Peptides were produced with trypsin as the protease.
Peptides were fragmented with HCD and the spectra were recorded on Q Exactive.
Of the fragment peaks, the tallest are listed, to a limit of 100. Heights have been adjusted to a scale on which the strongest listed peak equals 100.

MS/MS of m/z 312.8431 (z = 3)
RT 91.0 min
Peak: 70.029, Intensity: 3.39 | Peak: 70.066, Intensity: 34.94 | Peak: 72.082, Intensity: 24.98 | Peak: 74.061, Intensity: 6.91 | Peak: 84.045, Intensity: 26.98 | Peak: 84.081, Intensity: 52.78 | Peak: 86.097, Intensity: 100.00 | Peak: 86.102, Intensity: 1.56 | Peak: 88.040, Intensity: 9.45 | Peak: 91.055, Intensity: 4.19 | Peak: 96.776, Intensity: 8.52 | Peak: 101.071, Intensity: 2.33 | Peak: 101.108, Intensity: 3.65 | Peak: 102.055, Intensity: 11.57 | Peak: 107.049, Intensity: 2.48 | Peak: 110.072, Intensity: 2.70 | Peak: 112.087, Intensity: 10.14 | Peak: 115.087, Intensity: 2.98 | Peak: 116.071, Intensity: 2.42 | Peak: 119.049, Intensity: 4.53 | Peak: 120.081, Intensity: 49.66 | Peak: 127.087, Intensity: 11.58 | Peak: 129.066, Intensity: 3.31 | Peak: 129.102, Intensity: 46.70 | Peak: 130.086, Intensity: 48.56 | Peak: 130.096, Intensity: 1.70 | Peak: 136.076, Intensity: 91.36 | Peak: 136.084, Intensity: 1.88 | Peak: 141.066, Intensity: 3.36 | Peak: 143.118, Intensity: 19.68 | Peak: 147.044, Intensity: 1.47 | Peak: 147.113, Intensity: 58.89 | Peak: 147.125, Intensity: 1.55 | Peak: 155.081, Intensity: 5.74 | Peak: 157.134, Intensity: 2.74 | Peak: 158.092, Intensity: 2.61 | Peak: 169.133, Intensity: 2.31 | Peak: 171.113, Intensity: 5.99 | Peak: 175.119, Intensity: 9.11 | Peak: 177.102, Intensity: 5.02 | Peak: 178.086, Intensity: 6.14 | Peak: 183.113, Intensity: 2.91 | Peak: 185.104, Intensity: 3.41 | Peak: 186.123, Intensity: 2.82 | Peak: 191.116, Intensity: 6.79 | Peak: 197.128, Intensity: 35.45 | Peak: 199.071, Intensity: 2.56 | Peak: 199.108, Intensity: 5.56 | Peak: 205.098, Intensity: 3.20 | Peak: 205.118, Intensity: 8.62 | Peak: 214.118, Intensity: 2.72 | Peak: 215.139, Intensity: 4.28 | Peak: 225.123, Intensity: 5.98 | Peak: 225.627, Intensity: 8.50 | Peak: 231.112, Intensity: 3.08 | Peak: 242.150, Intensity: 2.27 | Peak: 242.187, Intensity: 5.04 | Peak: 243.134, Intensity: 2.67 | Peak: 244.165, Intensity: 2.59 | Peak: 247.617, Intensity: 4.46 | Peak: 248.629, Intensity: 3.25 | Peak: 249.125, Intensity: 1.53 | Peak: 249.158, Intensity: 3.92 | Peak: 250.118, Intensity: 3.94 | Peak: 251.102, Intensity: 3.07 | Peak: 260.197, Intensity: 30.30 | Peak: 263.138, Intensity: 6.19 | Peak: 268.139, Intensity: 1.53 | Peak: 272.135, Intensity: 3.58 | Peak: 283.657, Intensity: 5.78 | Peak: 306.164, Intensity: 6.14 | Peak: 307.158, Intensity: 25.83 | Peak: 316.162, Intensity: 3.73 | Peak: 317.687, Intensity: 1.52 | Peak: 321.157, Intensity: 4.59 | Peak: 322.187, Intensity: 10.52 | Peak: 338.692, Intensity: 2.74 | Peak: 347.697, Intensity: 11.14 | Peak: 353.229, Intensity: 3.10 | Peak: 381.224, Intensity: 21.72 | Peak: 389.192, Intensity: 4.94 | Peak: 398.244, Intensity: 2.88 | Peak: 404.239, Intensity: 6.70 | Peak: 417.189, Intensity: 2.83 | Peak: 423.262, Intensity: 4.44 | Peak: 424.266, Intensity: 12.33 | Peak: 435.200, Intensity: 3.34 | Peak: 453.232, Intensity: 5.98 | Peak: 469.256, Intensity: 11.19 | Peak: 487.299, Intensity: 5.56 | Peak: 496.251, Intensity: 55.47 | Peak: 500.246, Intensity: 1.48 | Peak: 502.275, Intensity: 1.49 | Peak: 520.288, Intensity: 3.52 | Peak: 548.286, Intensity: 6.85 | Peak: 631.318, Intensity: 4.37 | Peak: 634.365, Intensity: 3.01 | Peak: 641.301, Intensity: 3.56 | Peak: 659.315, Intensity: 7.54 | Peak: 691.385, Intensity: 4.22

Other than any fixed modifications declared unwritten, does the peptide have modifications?
None to report.

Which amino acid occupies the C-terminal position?
Lysine, symbol K.

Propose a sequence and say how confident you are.
ELRDYLK (98%)

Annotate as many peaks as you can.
{"74.061": "y1++", "84.045": "imm(E-H2O)", "84.081": "imm(K-NH3)", "86.097": "imm(L/I)", "88.040": "imm(D)", "101.108": "imm(K)", "102.055": "a1", "112.087": "imm(R-NH3)", "129.102": "y1-H2O", "130.086": "y1-NH3", "136.076": "imm(Y)", "147.113": "y1", "191.116": "b3-H2O++", "215.139": "a2", "225.123": "b2-H2O", "242.187": "y2-H2O", "243.134": "b2", "248.629": "b4-H2O++", "260.197": "y2", "272.135": "internal RD", "338.692": "y5-H2O++", "347.697": "y5++", "381.224": "b3-H2O", "404.239": "y6++", "423.262": "y3", "435.200": "internal RDY", "496.251": "b4-H2O", "548.286": "internal LRDY", "659.315": "b5-H2O"}

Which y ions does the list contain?
y1, y2, y3, y5 and y6.